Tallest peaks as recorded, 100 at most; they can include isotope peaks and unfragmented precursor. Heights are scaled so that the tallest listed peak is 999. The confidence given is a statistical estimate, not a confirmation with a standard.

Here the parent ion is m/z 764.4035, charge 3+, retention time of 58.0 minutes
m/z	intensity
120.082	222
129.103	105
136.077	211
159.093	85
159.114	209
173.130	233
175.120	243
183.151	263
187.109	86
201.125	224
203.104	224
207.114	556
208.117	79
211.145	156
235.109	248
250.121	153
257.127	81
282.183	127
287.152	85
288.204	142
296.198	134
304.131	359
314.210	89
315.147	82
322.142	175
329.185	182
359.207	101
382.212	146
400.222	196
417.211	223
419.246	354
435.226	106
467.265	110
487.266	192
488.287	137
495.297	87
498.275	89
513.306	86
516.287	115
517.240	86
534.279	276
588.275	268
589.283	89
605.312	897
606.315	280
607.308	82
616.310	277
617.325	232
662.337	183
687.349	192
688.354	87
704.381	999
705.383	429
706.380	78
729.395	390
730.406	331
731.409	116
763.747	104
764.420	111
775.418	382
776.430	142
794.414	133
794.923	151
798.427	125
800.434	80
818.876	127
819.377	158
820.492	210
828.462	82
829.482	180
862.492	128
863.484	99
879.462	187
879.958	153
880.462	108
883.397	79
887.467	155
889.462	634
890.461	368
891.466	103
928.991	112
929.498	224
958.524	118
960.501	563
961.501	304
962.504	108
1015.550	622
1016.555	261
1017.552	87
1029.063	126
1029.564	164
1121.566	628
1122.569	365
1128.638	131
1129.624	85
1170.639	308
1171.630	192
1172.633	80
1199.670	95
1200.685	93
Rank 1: SFSLVATRSGDPIANAVADMLR (prob. 99%)
Molecular formula: C98H163N29O32S; Calculated monoisotopic mass: 2290.1740 Da; Backbone bonds with an ion: 14 of 21; Source protein: Tropomodulin-4 (TMOD4, Q9NZQ9); Residues: 228-249; Protein's organism: Homo sapiens; Precursor neutral mass: 2290.189 Da; Order not shown by the fragments: S1-F2, V5-R8, S9-D11, P12-I13
Explained peaks: 704.381 is y6 | 605.312 is y5 | 889.462 is y8 | 1121.566 is b11 | 960.501 is y9 | 207.114 is a2 | 705.383 is y6 13C | 775.418 is y7 | 890.461 is y8 13C | 1122.569 is b11 13C | 304.131 is b3-H2O | 419.246 is y3 | 1170.639 is y11 | 961.501 is y9 13C | 606.315 is y5 13C | 534.279 is y4 | 183.151 is int PI-CO | 235.109 is b2 | 175.120 is y1 | 173.130 is int SL-CO | 201.125 is int SL | 929.498 is y18^2 13C | 417.211 is b4-H2O | 120.082 is immonium F | 687.349 is y6-NH3 | 879.462 is b18^2 | 322.142 is b3 | 211.145 is int PI | 879.958 is b18^2 13C | 288.204 is y2 | 794.414 is b16^2 | 862.492 is b8 | 282.183 is int PIA | 516.287 is b5-H2O | 928.991 is y18^2 | 467.265 is int PIANA | 962.504 is y9 13C2 | 880.462 is b18^2 13C2 | 435.226 is b4 | 891.466 is y8 13C2 | 688.354 is y6-NH3 13C | 257.127 is int ANA | 208.117 is a2 13C | 706.380 is y6 13C2

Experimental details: Sample origin: Homo sapiens. The digestion used trypsin. Fragmentation was done with HCD.